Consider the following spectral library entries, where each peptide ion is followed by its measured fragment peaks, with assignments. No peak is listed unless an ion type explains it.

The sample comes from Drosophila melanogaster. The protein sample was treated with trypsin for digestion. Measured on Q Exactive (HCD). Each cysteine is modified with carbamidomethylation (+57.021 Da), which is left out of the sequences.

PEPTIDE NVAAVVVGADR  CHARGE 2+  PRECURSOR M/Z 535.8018
158.094 110 y1-NH3
175.119 509 y1
186.124 999 a2
214.119 459 b2
242.150 734 int VAA
268.129 87 b3-NH3
273.117 67 y2-NH3
285.155 263 b3
341.220 68 int VAAV
356.194 128 b4
418.202 168 y4
517.272 237 y5
616.340 314 y6
715.410 277 y7
786.446 242 y8
857.482 423 y9
Probability: 99%

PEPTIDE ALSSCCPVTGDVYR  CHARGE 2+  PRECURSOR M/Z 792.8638
133.043 335 immonium C(cam)
136.076 75 immonium Y
147.077 32 int SS-CO
157.061 49 int SS-H2O
157.134 422 a2
158.092 40 y1-NH3
169.134 90 int PV-CO
175.072 50 int SS
175.119 245 y1
185.129 298 b2
197.129 60 int PV
201.123 40 int LS
248.070 69 int SC
254.150 90 b3-H2O
272.161 83 b3
274.102 46 int TGD
298.177 38 int PVT
317.091 159 int SSC-H2O
321.068 72 int CC
321.156 78 y2-NH3
335.102 36 int SSC
338.182 73 y2
341.182 53 b4-H2O
357.160 72 int CPV
373.170 40 int VTGD
408.099 26 int SCC
437.251 390 y3
470.224 85 int PVTGD
552.282 36 y4
569.294 30 int PVTGDV
609.300 152 y5
710.348 299 y6
809.415 100 y7
889.443 53 y8-NH3
906.469 999 y8
1066.499 254 y9
1226.534 109 y10
1313.565 83 y11
1400.590 103 y12
Probability: 99%

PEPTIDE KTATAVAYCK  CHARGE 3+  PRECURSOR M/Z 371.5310
101.107 63 a1
129.102 999 y1-H2O
130.086 561 y1-NH3
133.043 235 immonium C(cam)
136.076 382 immonium Y
147.113 630 y1
289.131 103 y2-H2O
290.116 86 y2-NH3
301.188 71 b3
307.143 570 y2
384.223 104 b4-H2O
455.261 115 b5-H2O
470.205 166 y3
473.270 107 b5
541.244 137 y4
Probability: 99%

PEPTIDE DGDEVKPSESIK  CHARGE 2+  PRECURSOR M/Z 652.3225
102.055 122 immonium E
129.103 999 y1-H2O
130.086 422 y1-NH3
145.061 115 a2
147.113 436 y1
173.056 305 b2
245.076 245 int DE
288.082 605 b3
401.165 323 int GDEV
417.127 440 b4
563.301 132 y5
642.350 201 y6-H2O
660.351 660 y6
788.449 267 y7
Probability: 99%

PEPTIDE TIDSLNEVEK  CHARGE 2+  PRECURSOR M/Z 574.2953
102.055 19 immonium E
129.102 128 y1-H2O
130.086 40 y1-NH3
147.112 70 y1
173.129 30 int SL-CO
183.113 28 int SL-H2O
187.144 999 a2
197.128 17 b2-H2O
201.123 50 int SL
203.066 30 int DS
215.139 90 b2
216.098 17 int NE-CO
226.082 30 int NE-H2O
228.134 34 int LN
229.117 34 int ID
244.093 102 int NE
258.144 59 y2-H2O
276.155 48 y2
298.139 61 int IDS-H2O
315.166 31 int SLN
316.151 20 int IDS
343.160 49 int NEV
357.176 38 int LNE
375.224 65 y3
430.191 29 int DSLN
444.207 31 int SLNE
486.256 19 y4-H2O
504.267 34 y4
618.310 45 y5
731.392 18 y6
818.423 35 y7
915.440 16 y8-H2O
933.450 74 y8
Probability: 99%

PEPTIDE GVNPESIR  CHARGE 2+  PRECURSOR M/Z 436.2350
102.055 14 immonium E
112.087 17 immonium R-NH3
129.102 999 a2
157.097 221 b2
158.092 75 y1-NH3
173.129 73 int SI-CO
175.119 267 y1
184.109 14 int NP-CO
199.108 72 int PE-CO
201.123 42 int SI
212.103 21 int NP
227.102 71 int PE
254.113 23 b3-NH3
271.140 31 b3
271.176 38 y2-NH3
288.202 47 y2
292.164 16 y5-H2O++
296.124 49 int PES-H2O
301.169 88 y5++
314.133 85 int PES
357.225 31 y3-H2O
358.207 29 y3-NH3
375.235 282 y3
486.268 118 y4-H2O
504.277 211 y4
583.321 18 y5-H2O
584.306 91 y5-NH3
601.330 570 y5
698.350 79 y6-NH3
715.373 179 y6
Probability: 99%